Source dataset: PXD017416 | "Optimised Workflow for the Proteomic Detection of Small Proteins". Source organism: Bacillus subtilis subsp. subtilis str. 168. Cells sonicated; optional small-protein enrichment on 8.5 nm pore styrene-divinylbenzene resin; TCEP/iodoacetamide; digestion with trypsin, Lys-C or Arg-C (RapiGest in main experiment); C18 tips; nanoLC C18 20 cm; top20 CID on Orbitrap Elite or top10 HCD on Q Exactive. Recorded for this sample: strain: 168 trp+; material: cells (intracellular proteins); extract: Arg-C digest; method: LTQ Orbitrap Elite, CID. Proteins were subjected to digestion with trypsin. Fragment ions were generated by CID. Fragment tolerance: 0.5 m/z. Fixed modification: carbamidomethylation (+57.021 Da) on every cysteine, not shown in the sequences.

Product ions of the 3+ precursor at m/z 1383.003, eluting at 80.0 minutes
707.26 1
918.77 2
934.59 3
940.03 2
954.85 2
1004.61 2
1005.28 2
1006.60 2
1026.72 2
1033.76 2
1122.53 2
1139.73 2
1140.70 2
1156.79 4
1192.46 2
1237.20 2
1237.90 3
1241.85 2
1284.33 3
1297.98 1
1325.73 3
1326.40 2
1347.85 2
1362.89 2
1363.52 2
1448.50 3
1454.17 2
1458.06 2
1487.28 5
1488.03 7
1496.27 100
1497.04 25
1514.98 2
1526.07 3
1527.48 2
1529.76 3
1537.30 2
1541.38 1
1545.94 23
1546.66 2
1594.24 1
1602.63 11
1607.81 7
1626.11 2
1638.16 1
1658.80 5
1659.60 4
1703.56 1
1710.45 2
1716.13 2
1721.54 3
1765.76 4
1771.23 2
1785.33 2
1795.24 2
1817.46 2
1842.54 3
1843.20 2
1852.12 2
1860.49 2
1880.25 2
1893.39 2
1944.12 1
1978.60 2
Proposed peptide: ANQNSSNDLLVPGAAQAIDQ(deam)MKLEIASEFGVNLGADTTSR (uncertain) or ANQNSSNDLLVPGAAQ(deam)AIDQMKLEIASEFGVNLGADTTSR (outside chance)
These differ only in where the modification sits.
Protein: Small, acid-soluble spore protein B (sspB, P04832) | Organism: Bacillus subtilis
Explained peaks (first sequence): {"1496.27": "y29++", "1545.94": "y30++", "1602.63": "y31++", "1156.79": "b11", "1284.33": "y24++", "934.59": "y9", "1237.90": "y12", "1842.54": "b36++", "1347.85": "b26++", "1860.49": "y36++", "1893.39": "b37++", "1785.33": "b35++", "1139.73": "b11-NH3"}